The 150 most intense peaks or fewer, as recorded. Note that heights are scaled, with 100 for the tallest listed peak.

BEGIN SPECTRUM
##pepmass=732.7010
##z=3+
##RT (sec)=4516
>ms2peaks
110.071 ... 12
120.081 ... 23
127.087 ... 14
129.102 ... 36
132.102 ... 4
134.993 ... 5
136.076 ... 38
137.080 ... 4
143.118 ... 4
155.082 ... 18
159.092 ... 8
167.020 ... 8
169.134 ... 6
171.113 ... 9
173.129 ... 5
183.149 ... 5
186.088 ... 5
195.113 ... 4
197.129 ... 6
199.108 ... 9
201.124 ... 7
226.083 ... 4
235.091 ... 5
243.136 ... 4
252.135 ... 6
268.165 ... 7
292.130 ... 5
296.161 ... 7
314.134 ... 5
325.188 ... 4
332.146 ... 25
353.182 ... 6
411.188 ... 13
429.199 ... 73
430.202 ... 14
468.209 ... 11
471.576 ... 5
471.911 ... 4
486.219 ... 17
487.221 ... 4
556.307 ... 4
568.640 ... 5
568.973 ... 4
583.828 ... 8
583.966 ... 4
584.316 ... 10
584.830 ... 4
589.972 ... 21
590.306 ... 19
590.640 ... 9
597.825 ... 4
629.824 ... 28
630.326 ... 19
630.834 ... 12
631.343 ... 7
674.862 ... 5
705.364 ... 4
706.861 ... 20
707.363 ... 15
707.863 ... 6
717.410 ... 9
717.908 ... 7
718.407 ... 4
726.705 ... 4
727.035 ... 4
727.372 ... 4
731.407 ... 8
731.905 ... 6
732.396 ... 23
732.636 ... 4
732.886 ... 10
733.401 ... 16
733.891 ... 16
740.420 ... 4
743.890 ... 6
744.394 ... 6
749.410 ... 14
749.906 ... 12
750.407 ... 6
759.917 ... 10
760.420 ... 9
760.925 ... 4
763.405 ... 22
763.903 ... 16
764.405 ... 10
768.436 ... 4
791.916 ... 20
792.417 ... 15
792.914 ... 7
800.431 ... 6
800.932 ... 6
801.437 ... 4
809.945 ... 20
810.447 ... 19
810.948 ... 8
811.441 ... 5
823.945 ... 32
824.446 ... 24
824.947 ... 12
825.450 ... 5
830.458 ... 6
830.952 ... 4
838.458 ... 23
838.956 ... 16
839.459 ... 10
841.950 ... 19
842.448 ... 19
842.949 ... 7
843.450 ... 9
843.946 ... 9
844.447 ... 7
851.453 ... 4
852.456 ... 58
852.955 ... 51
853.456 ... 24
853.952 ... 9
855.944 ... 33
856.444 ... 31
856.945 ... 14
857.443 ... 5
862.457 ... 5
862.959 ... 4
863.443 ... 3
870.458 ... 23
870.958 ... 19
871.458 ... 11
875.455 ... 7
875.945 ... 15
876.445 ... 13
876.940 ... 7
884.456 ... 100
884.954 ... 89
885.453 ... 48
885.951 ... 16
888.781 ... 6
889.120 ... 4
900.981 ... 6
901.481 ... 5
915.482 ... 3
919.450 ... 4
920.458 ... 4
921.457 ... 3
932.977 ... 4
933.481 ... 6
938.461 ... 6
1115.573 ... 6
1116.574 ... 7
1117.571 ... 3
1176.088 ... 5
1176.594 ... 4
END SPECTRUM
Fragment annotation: 235.091 (y2), 332.146 (y3), 429.199 (y4), 486.219 (y5), 938.461 (y10), 556.307 (b10^2+), 629.824 (b11^2+), 706.861 (b13^2+), 763.405 (b14^2+), 791.916 (b15^2+), 855.944 (b16^2+), 884.456 (b17^2+), 932.977 (b18^2+), 314.134 (y3-18), 411.188 (y4-18), 468.209 (y5-18), 875.455 (b17-18^2+), 875.945 (b17-17^2+), 726.705 (parent-18^3+), 252.135 (internal GPP), 268.165 (internal PGL), 296.161 (internal PPT), 325.188 (internal PGLG), 353.182 (internal GPPT), 430.202 (y4 iso1), 487.221 (y5 iso1), 630.326 (b11^2+ iso1), 707.363 (b13^2+ iso1), 707.863 (b13^2+ iso2), 727.035 (parent-18^3+ iso1), 727.372 (parent-18^3+ iso2), 763.903 (b14^2+ iso1), 764.405 (b14^2+ iso2), 792.417 (b15^2+ iso1), 792.914 (b15^2+ iso2), 856.444 (b16^2+ iso1), 856.945 (b16^2+ iso2), 857.443 (b16^2+ iso3), 876.445 (b17-17^2+ iso1), 876.940 (b17-17^2+ iso2), 884.954 (b17^2+ iso1), 885.453 (b17^2+ iso2), 885.951 (b17^2+ iso3), 933.481 (b18^2+ iso1)
Putative peptide: (ac)-MDRLLRLGGGM(ox)PGLGQGPPTD
Certainty: moderate, 70%
Alternative assignments: (ac)-M(ox)DRLLRLGGGMPGLGQGPPTD [very low, 20%]
Same sequence; the site is what is uncertain.
From protein: 26S proteasome non-ATPase regulatory subunit 14 (PSMD14, O00487)
Species: Homo sapiens
Neutral mass: 2195.081 Da

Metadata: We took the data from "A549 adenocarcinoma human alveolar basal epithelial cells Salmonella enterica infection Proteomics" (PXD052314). Organisms in this study: Escherichia coli and Homo sapiens. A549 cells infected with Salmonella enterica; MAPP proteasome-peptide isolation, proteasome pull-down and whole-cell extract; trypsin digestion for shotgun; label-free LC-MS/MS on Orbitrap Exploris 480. Recorded for this sample: strain: A549; material: cells. Note that the peptides were measured with no protease digestion. The spectra come from Orbitrap Exploris 480, and fragmentation was by HCD.